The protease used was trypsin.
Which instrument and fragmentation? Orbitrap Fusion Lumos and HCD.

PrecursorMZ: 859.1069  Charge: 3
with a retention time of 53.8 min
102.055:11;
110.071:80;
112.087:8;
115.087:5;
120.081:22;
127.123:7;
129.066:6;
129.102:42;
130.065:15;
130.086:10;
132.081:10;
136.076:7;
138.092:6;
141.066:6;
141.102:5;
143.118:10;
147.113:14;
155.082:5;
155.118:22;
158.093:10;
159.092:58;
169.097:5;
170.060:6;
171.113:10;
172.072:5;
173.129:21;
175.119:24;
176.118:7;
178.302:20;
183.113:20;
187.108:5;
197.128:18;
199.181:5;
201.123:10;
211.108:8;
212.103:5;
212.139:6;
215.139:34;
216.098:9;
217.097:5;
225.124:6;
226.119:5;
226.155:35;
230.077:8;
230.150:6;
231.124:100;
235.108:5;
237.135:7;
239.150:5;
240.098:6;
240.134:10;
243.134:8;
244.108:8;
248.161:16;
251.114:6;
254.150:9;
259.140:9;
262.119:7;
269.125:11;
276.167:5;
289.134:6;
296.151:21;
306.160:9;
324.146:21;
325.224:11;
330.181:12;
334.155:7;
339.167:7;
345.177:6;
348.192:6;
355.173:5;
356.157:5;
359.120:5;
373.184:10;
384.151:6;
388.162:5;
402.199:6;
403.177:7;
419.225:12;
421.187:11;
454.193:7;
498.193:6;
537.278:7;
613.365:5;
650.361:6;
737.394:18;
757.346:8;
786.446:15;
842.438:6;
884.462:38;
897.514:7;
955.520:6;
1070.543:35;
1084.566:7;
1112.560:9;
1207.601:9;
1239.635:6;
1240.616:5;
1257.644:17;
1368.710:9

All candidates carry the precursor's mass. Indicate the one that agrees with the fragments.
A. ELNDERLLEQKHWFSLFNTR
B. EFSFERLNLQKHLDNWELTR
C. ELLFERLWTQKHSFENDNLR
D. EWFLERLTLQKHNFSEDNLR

Answer: A
Matched b and y ions stand at 13 for A, 2 for B, 3 for C and 2 for D.

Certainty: very high, 99%
Assignments: 175.119 -> y1; 276.167 -> y2; 537.278 -> y4; 650.361 -> y5; 737.394 -> y6; 884.462 -> y7; 1070.543 -> y8; 1207.601 -> y9; 243.134 -> b2; 757.346 -> b6; 1112.560 -> b9; 1240.616 -> b10; 1368.710 -> b11; 158.093 -> y1-NH3; 259.140 -> y2-NH3; 373.184 -> y3-NH3; 225.124 -> b2-H2O; 339.167 -> b3-H2O; 454.193 -> b4-H2O; 102.055 -> a1; 215.139 -> a2; 1084.566 -> a9; 330.181 -> int FSL-H2O; 348.192 -> int FSL; 359.120 -> int NDE; 403.177 -> int WFS-H2O; 421.187 -> int WFS; 110.071 -> imm H; 112.087 -> imm R-NH3; 120.081 -> imm F; 159.092 -> imm W